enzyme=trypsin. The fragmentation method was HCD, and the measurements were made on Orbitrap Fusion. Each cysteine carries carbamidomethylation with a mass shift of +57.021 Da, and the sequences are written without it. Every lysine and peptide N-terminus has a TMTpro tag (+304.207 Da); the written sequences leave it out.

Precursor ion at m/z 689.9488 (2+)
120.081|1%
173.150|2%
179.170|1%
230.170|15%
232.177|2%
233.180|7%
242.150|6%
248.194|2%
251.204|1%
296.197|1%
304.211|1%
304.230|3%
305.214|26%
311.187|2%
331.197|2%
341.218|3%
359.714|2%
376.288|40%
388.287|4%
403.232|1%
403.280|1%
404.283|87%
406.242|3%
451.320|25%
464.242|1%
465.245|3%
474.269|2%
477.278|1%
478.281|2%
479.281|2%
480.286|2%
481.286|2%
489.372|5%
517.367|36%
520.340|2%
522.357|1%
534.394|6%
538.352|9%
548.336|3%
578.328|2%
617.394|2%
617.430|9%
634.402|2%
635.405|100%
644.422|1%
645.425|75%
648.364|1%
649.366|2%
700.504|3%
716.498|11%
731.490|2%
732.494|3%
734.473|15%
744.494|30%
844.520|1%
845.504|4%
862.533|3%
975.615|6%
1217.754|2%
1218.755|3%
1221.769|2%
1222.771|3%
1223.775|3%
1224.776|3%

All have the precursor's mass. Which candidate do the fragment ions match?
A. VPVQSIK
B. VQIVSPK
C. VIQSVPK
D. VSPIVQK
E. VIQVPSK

Candidate E. Matching b and y ions: 3 for A, 7 for B, 7 for C, 3 for D and 10 for E.

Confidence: firm
Peak labels: 242.150 (internal IQ), 305.214 (intact tag), 341.218 (internal IQV), 376.288 (a1), 404.283 (b1), 451.320 (y1), 489.372 (a2), 517.367 (b2), 520.340 (y2-H2O), 538.352 (y2), 617.394 (y3-H2O), 617.430 (a3), 635.405 (y3), 645.425 (b3), 716.498 (a4), 734.473 (y4), 744.494 (b4), 844.520 (y5-H2O), 845.504 (y5-NH3), 862.533 (y5), 975.615 (y6)